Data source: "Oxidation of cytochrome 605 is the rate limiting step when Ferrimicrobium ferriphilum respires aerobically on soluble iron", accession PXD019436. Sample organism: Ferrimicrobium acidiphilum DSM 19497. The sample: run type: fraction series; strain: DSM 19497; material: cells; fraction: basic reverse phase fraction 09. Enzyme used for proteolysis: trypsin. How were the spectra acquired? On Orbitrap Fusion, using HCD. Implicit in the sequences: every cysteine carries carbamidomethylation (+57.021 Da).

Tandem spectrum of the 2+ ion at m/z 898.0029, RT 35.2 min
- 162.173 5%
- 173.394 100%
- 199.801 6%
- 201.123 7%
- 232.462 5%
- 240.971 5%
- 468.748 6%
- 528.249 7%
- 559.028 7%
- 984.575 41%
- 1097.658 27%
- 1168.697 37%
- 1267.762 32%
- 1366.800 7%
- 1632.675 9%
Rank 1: AANGDVVAISPIIAGEAVK (weak)
Fragment ions:
- 162.173 5% none
- 173.394 100% none
- 199.801 6% none
- 201.123 7% int. IS
- 232.462 5% none
- 240.971 5% none
- 468.748 6% none
- 528.249 7% none
- 559.028 7% none
- 984.575 41% y10+
- 1097.658 27% y11+
- 1168.697 37% y12+
- 1267.762 32% y13+
- 1366.800 7% none
- 1632.675 9% none